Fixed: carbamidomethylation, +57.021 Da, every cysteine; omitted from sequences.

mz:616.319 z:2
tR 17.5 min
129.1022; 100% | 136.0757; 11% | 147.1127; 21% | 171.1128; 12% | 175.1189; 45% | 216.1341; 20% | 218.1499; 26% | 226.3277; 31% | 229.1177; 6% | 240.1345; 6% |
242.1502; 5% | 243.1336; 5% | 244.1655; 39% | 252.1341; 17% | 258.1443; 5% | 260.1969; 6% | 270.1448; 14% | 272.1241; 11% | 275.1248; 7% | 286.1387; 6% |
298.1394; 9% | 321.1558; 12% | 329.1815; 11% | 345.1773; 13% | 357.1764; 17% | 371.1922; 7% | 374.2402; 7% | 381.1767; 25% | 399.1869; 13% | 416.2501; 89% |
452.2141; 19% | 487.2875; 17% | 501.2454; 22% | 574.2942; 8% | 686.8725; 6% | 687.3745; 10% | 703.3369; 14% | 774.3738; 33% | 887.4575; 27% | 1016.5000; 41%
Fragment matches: [(175.1189, "y1"), (216.1341, "b2"), (272.1241, "int. EAA"), (345.1773, "b3"), (574.2942, "y5"), (703.3369, "y6"), (774.3738, "y7"), (887.4575, "y8"), (1016.5000, "y9")]
ID: SKELAEQEAAR
Reliability: 0.99
Close rivals: none in contention
Mods: none; Molecular formula: C50H86N16O20; Share of listed intensity explained: 27%; Cleavages seen: 6 of 10; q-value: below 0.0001; From protein: Plectin (Plec, P30427); Residues: 2101-2111; Species: Rattus norvegicus; Observed mass: 1230.623 Da; Order not shown by the fragments: S1-K2, Q7-A10

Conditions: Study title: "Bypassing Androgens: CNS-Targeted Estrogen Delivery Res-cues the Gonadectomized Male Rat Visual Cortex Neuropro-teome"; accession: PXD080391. The sample was prepared from Rattus norvegicus. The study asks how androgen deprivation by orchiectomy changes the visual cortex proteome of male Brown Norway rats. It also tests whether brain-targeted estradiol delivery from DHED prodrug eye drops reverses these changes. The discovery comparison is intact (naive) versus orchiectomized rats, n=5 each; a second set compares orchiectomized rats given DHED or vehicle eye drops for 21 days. Experimental condition: strain: Brown Norway; material: visual cortex; treatment: orchiectomy. The protease here was trypsin. For these measurements the instrument was Orbitrap Exploris 480.